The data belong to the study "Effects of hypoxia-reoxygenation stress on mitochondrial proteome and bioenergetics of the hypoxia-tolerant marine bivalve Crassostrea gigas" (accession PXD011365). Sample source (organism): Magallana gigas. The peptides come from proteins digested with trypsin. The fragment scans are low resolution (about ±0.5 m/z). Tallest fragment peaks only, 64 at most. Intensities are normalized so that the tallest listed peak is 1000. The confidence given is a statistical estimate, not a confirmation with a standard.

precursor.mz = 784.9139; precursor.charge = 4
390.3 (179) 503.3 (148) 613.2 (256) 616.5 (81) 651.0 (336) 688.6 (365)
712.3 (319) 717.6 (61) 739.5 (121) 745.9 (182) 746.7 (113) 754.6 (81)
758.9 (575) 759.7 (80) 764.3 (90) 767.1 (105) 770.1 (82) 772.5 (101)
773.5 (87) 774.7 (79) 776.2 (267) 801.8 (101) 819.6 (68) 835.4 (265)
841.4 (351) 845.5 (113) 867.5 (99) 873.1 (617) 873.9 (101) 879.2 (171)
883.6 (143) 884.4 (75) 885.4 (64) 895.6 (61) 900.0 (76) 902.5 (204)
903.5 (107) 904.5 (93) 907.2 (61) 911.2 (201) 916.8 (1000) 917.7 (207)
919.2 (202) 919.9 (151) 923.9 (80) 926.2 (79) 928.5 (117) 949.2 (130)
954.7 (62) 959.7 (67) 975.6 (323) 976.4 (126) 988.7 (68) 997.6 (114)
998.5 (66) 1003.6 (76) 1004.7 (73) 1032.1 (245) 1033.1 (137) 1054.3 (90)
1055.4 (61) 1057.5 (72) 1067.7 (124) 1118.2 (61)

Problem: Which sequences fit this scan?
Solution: {"HQAFEAELAANADRLQALLATGQTLIDQK": 0.99}

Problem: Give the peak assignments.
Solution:
* 390.3 = y3
* 503.3 = y4
* 613.2 = b5
* 616.5 = y5
* 651.0 = y12^2 or b18^3
* 688.6 = b19^3
* 712.3 = b20^3
* 717.6 = y6
* 745.9 = b21^3
* 819.6 = b15^2
* 841.4 = b24^3
* 845.5 = y7
* 883.6 = b16^2
* 902.5 = y8
* 903.5 = y8 iso1
* 916.8 = b26^3
* 919.2 = b17^2
* 975.6 = b18^2
* 997.6 = b9 or b28^3
* 1003.6 = y9
* 1032.1 = b19^2
* 1057.5 = y10-NH3
* 1067.7 = b20^2
* 1118.2 = b21^2

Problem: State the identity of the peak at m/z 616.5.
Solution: The signal at m/z 616.5 is annotated y5: the last 5 residues (LIDQK), charge 1+.